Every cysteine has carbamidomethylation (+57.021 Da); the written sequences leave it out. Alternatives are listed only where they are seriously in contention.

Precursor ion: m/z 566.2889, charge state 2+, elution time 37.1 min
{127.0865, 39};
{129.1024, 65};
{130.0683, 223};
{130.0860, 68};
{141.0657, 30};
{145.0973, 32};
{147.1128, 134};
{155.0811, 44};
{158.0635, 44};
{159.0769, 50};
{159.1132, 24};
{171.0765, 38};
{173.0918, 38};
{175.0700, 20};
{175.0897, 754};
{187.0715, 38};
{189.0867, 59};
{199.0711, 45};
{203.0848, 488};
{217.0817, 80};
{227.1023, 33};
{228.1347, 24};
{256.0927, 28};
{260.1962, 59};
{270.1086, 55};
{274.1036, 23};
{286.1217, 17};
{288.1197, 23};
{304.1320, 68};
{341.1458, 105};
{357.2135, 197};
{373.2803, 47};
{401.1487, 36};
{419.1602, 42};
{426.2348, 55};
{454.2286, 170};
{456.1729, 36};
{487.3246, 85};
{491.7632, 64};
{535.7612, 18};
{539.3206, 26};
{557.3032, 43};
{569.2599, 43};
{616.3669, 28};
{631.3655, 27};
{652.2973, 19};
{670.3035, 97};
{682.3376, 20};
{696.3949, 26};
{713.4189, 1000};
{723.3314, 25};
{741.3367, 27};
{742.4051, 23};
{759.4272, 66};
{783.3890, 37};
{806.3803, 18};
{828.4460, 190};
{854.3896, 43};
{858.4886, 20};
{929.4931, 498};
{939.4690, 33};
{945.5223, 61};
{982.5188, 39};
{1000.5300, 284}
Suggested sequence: MATDPENIIK
Assignment confidence: near certain
Molecular formula: C48H82N12O17S
Calculated mass: 1130.5642 Da
Share of listed intensity explained: 80%
Backbone bonds with an ion: 9 of 9
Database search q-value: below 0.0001
Observed mass: 1130.563 Da
Peak identities:
- y1-H2O, 129.1024
- y1-NH3, 130.0860
- int. AT-CO, 145.0973
- y1, 147.1128
- int. AT-H2O, 155.0811
- int. AT, 173.0918
- a2, 175.0897
- int. TD-CO, 189.0867
- int. TD-H2O, 199.0711
- b2, 203.0848
- int. TD, 217.0817
- int. PE, 227.1023
- int. NI, 228.1347
- y2, 260.1962
- int. ATD-H2O, 270.1086
- b3-H2O, 286.1217
- int. ATD, 288.1197
- b3, 304.1320
- int. PEN, 341.1458
- y6 2+, 357.2135
- y3, 373.2803
- b4-H2O, 401.1487
- b4, 419.1602
- int. PENI, 454.2286
- int. DPEN, 456.1729
- y4, 487.3246
- y9-H2O 2+, 491.7632
- y5, 616.3669
- y6-NH3, 696.3949
- y6, 713.4189
- y7, 828.4460
- y8, 929.4931
- y9-H2O, 982.5188
- y9, 1000.5300

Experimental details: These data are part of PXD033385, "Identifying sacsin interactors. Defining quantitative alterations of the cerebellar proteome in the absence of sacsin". Organisms in this study: Homo sapiens and Mus musculus. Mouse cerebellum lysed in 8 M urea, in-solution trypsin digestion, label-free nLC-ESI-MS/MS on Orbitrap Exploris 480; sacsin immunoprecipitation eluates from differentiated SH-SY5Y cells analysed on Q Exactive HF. Sample conditions: strain: C57BL/6; material: cerebellum; genotype: Sacs knockout; extract: whole tissue lysate (8 M urea); method: Orbitrap Exploris 480. Protease for the digest: trypsin. Fragmentation used: HCD.